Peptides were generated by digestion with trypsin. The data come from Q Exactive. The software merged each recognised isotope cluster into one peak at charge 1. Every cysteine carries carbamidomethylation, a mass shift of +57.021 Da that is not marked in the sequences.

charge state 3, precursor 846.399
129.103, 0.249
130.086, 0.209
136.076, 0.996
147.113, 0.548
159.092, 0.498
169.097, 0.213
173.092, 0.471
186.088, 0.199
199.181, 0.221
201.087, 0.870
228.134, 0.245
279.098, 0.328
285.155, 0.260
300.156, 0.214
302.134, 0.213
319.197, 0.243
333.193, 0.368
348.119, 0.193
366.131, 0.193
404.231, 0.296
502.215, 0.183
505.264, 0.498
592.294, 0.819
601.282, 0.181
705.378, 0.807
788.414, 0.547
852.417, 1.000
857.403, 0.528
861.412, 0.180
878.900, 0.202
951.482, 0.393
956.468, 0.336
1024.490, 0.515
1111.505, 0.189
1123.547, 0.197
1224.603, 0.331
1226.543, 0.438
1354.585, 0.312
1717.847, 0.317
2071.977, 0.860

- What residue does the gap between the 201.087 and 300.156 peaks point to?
  The gap comes to 99.069. The residue that fits is valine (V), residue mass 99.068.

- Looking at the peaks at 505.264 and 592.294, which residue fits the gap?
  The residue mass of serine (S) is 87.032, which matches the gap of 87.030.

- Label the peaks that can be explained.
  147.113 (y1+ +K); 319.197 (y3+ +TA); 505.264 (y5+ +GE); 592.294 (y6+ +S); 705.378 (y7+ +L); 852.417 (y8+ +M(ox)); 951.482 (y9+ +V); 1111.505 (y10+ +C); 1226.543 (y11+ +D); 201.087 (b2+ +AE); 300.156 (b3+ +V); 502.215 (b5+ +SD); 601.282 (b6+ +V); 857.403 (b9+ +ANA); 956.468 (b10+ +V); 129.103 (y1-H2O+); 130.086 (y1-NH3+); 788.414 (y8-CH4SO+); 173.092 (a2+); 186.088 (int. AN); 228.134 (int. LN); 285.155 (int. VAN); 302.134 (int. VSD)

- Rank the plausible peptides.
  AEVSDVANAVLNGADCVM(ox)LSGETAK
Estimated confidence: very strong

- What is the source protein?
  Pyruvate kinase 1 (PYK1, P30615), residues 312 to 336; number of other genes with the same peptide: 1.

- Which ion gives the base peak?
  The peak at m/z 852.417 comes from y8+, that is, the last 8 residues (MLSGETAK), charge 1+.

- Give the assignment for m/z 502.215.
  m/z 502.215 is labelled b5+, which refers to the first 5 residues (AEVSD), charge 1+.